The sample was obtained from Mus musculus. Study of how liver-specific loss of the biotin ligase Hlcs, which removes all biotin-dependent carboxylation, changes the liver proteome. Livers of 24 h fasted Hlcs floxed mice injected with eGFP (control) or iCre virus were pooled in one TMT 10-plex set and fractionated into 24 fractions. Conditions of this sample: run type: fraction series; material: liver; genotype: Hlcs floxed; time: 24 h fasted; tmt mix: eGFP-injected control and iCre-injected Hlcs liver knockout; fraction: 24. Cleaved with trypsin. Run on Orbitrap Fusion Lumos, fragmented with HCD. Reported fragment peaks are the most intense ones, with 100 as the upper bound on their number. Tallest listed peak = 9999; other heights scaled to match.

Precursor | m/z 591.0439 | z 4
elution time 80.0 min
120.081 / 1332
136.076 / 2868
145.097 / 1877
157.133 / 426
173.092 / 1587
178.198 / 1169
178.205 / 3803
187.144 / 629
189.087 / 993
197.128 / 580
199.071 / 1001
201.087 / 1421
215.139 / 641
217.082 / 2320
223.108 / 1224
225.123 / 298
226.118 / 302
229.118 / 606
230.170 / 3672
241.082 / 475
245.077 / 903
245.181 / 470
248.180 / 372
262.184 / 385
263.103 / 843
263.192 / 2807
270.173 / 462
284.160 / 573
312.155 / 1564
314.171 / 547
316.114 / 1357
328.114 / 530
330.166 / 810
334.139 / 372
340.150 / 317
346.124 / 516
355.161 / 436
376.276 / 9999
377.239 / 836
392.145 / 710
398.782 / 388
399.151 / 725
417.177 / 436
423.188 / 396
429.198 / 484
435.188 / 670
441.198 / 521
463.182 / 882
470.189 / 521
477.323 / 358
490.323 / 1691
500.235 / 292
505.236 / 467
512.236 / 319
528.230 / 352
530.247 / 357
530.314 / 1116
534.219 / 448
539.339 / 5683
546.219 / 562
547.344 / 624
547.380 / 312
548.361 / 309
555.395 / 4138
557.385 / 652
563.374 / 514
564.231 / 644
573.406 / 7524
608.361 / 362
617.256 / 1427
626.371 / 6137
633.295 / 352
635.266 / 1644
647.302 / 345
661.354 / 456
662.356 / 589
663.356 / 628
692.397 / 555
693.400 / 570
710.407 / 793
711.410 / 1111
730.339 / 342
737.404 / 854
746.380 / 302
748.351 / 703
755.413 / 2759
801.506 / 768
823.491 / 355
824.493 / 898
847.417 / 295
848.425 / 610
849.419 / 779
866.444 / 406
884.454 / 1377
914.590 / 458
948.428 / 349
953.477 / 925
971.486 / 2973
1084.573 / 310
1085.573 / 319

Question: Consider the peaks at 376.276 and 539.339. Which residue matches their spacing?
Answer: The residue mass of tyrosine (Y) is 163.063, which matches the gap of 163.063.

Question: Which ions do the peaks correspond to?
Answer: y(1) (376.276); y(2) (539.339); y(2)++ (270.173); y(3) (626.371); y(4) (755.413); y(5) (884.454); y(6) (971.486); y(7) (1084.573); b(2) (173.092); b(4) (435.188); b(5) (564.231); b(6) (635.266); b(7) (748.351); b(9) (948.428); y(3)-H2O (608.361); y(4)-H2O (737.404); y(5)-H2O (866.444); y(6)-H2O (953.477); b(4)-H2O (417.177); b(5)-H2O (546.219); b(6)-H2O (617.256); b(7)-H2O (730.339); a(2) (145.097); int(TL-CO) (187.144); int(DT-CO) (189.087); int(TL-H2O) (197.128); int(DT-H2O) (199.071); int(EA) (201.087); int(TL) (215.139); int(DT) (217.082); int(LD) (229.118); int(DE) (245.077); int(FD) (263.103); int(LDT-H2O) (312.155); int(EAI) (314.171); int(DEA) (316.114); int(SEE-H2O) (328.114); int(LDT) (330.166); int(AFD) (334.139); int(SEE) (346.124); int(FDE) (392.145); int(DEAI) (429.198); int(AFDE) (463.182); F immonium (120.081); Y immonium (136.076); intact tag (230.170); y(7) 13C (1085.573)

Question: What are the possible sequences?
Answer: TAFDEAIAELDTLSEESYK(+229.16)
Certainty: high
Other possibilities: none

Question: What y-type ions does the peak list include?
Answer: y1, y2, y3, y4, y5, y6 and y7.

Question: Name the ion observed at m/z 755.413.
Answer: The annotation at m/z 755.413 is y(4), which stands for the last 4 residues (ESYK), charge 1+.

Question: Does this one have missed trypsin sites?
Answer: Zero missed sites.